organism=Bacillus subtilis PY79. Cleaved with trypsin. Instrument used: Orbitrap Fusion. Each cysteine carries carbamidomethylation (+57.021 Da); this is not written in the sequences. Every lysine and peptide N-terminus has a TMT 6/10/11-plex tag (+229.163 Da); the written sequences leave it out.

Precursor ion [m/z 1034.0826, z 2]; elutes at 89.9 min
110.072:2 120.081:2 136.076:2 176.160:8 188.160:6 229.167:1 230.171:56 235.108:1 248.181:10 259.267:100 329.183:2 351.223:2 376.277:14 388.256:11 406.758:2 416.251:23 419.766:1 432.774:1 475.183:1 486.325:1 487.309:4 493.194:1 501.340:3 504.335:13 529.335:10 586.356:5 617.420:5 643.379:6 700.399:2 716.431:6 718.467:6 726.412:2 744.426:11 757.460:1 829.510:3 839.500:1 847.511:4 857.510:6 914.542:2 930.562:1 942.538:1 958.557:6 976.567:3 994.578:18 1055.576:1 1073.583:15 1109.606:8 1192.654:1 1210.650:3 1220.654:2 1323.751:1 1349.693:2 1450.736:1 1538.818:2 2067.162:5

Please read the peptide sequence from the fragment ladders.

A neutral mass of 2066.151 Da follows from the precursor at m/z 1034.0826 with charge 2+.

With water plus a proton (19.018) as the starting point, the y ladder from the C-terminus reads:
y1 376.277: +357.259 = K(+229.16)
y2 504.335: +128.058 = Q
y3 617.420: +113.085 = L/I
y4 718.467: +101.047 = T
y5 847.511: +129.044 = E
y6 994.578: +147.067 = F
y7 1109.606: +115.028 = perhaps D
y8 1210.650: +101.044 = T
y 1538.818: +328.168 = a gap, left open
From the end of the y ladder to the whole peptide (MH+): 528.34 = tentatively L/I + W, after taking off the terminal +229.16, order unknown

b-ion ladder, read starting at the N-terminus, from a single proton (1.007):
b1 416.251: +415.244 = W with the terminal +229.16
b2 529.335: +113.084 = L/I
b3 586.356: +57.021 = G
b4 643.379: +57.023 = G
b5 744.426: +101.047 = T
b6 857.510: +113.084 = L/I
b7 958.557: +101.047 = T
b8 1073.583: +115.026 = perhaps D
b9 1220.654: +147.071 = F
b10 1349.693: +129.039 = E
b11 1450.736: +101.043 = T
Whole peptide (MH+, less water) minus the last b ion: 598.41 = a gap, left open

That gives WLGGTLT<gap 115.026>FETLQK; these steps do not settle the rest. Read L as L or I.

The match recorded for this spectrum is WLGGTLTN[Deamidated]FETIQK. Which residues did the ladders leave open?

115.026 Da is N[Deamidated], whose residues add up to 115.027.
The whole peptide comes to 2066.145 Da, against 2066.151 measured.

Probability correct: 99%
Peak annotations:
mz,ion
120.081,immonium F
230.171,whole tag
329.183,int. LGGT
376.277,y1
388.256,a1
416.251,b1
486.325,y2-H2O
487.309,y2-NH3
493.194,int. TN[Deamidated]FE
501.340,a2
504.335,y2
529.335,b2
586.356,b3
617.420,y3
643.379,b4
716.431,a5
718.467,y4
726.412,b5-H2O
744.426,b5
829.510,a6
839.500,b6-H2O
847.511,y5
857.510,b6
930.562,a7
958.557,b7
976.567,y6-H2O
994.578,y6
1055.576,b8-H2O
1073.583,b8
1109.606,y7
1192.654,y8-H2O
1210.650,y8
1220.654,b9
1349.693,b10
1450.736,b11
1538.818,y12
2067.162,precursor